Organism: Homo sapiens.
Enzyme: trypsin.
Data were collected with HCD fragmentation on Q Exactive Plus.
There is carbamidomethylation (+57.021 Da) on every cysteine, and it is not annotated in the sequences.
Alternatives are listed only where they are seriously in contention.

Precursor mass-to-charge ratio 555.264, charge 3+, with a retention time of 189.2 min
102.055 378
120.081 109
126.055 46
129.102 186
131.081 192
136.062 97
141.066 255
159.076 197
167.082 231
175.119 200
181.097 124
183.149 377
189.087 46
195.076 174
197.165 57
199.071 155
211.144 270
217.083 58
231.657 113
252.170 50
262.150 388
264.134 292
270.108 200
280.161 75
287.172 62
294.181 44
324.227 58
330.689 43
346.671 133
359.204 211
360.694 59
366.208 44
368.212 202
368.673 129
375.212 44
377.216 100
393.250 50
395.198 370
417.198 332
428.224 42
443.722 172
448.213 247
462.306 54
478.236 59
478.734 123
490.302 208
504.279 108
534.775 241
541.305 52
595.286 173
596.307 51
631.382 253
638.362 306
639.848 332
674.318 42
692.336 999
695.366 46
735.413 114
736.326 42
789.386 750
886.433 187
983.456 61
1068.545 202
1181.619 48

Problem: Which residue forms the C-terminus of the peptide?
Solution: Arginine, symbol R.

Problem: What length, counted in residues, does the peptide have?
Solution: It has 15 residues.

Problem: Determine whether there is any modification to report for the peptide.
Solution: Yes - phosphorylation on S7.

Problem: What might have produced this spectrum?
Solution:
1) ASEPLLS[Phospho]PPPFGESR - 99%

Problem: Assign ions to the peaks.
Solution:
- y1, 175.119
- y2, 262.150
- y4, 448.213
- y5, 595.286
- y6, 692.336
- y6 2+, 346.671
- y7, 789.386
- y7 2+, 395.198
- y8, 886.433
- y8 2+, 443.722
- b2, 159.076
- y6-H2O, 674.318
- y9-H3PO4 2+, 478.236
- y10-H3PO4, 1068.545
- y10-H3PO4 2+, 534.775
- y11-H3PO4, 1181.619
- y12-H3PO4 2+, 639.848
- b2-H2O, 141.066
- b3-H2O, 270.108
- a2, 131.081
- PL-CO internal, 183.149
- SE-CO internal, 189.087
- SE-H2O internal, 199.071
- PL internal, 211.144
- SE internal, 217.083
- PLL internal, 324.227
- Imm-E, 102.055
- Imm-F, 120.081

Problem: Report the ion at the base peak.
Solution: The ion at m/z 692.336 is y6, corresponding to the last 6 residues (PFGESR), charge 1+.

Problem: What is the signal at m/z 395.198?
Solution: The identity of the m/z 395.198 peak is y7 2+: the last 7 residues (PPFGESR), charge 2+.

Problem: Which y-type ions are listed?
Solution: y1, y2, y4, y5, y6, y7 and y8.